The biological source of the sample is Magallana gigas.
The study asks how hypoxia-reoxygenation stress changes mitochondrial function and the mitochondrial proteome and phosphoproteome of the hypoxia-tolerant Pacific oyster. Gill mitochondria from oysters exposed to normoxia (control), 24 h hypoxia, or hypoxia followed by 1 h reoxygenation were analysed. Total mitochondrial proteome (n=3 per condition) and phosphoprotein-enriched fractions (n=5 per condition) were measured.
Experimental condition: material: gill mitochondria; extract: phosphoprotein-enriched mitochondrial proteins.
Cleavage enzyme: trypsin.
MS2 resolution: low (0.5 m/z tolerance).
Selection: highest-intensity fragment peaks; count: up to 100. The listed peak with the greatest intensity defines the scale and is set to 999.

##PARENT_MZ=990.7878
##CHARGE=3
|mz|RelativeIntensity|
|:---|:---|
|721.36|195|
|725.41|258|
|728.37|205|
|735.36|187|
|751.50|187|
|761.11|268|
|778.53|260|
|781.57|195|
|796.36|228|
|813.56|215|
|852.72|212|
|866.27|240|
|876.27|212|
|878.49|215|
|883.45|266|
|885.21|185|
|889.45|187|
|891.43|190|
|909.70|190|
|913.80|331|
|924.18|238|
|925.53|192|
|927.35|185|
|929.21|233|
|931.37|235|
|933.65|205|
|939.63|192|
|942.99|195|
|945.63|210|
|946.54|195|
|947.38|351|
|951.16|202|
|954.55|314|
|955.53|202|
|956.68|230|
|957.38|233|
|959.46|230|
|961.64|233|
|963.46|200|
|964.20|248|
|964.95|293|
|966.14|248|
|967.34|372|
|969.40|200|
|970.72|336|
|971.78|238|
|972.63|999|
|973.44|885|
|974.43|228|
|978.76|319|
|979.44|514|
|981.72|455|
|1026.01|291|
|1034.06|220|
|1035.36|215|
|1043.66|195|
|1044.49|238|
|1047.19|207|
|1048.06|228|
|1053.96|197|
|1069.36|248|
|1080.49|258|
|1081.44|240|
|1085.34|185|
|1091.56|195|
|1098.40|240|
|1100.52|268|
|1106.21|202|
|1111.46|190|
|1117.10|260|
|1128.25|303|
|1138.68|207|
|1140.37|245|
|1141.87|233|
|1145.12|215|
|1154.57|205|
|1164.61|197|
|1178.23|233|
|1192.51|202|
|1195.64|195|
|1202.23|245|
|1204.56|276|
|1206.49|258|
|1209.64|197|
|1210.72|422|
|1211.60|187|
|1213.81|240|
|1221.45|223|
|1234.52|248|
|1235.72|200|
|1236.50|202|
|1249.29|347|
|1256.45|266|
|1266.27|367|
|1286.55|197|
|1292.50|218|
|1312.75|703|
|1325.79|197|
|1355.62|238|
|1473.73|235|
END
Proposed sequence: TPIVMGFEC(cam)AGEVEALGENTSGFNIGDR
Probability correct: 0.90
Calculated mass: 2969.3535 Da
Intensity explained: 9%
Backbone bonds with an ion: 8 of 27
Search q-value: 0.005
Measured neutral mass: 2969.342 Da
Fragment matches:
| m/z | ion |
|---|---|
| 721.36 | y_6 |
| 778.53 | y_7 |
| 796.36 | b_15^2 |
| 1035.36 | b_9 |
| 1080.49 | y_10 |
| 1209.64 | y_11 |
| 1292.50 | b_12 |
| 1312.75 | b_25^2 |